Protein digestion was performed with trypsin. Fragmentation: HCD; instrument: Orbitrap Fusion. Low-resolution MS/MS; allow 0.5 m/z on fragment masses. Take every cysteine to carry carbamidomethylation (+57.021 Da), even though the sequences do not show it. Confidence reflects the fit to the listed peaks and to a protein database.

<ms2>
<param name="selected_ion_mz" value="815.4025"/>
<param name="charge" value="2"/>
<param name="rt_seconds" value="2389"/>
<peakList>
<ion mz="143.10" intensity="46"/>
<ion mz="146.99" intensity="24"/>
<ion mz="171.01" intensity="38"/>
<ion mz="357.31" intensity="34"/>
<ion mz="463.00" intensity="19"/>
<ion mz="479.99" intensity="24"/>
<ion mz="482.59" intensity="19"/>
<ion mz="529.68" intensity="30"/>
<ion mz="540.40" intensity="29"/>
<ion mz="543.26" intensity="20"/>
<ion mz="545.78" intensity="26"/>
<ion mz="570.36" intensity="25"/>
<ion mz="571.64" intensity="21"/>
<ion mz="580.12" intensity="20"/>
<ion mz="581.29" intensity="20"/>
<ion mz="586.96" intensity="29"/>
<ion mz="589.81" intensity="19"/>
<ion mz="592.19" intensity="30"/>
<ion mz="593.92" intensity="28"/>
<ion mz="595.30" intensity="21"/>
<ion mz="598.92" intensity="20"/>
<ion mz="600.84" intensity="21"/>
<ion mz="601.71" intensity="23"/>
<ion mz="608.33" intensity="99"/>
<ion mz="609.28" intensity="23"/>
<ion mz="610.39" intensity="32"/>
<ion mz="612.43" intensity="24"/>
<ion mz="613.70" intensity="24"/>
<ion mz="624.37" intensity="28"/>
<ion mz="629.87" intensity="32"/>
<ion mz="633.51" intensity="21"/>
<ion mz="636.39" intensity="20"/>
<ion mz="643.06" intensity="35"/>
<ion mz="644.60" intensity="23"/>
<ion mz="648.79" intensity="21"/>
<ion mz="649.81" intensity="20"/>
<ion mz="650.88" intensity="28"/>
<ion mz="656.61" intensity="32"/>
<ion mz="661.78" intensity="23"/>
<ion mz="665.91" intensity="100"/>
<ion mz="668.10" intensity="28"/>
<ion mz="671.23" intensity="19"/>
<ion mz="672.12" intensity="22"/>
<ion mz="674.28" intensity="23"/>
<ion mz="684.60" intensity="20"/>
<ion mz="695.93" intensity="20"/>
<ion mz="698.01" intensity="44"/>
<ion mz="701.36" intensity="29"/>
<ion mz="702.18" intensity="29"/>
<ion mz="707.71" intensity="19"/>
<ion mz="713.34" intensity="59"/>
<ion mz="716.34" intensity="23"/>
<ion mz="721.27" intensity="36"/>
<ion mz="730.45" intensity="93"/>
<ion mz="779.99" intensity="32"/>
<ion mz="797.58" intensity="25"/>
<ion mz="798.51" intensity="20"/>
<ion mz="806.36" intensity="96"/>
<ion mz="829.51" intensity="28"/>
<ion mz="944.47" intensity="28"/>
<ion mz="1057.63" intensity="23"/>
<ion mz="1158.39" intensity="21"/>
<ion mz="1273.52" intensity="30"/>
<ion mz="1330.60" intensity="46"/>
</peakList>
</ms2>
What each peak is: y1 +K (146.99), y3 +PL (357.31), y6 +DDN (701.36), y7 +K (829.51), y8 +D (944.47), y9 +L (1057.63), y11 2+ +GT (608.33), y12 +D (1330.60), y12 2+ (665.91), y13 2+ +E (730.45), y14 2+ +V (779.99), b2 +AV (171.01), b12 (1273.52), a2 (143.10), precursor-H2O 2+ (806.36)
Possible sequences:
  AVEDGTLDKDDNPLK, probability 99%
Elemental formula: C68H112N18O28
Precursor mass error: +0.7 ppm
Bond coverage: 10 of 14
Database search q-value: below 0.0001
Stretches of unproven order: G5-T6, D10-N12, P13-L14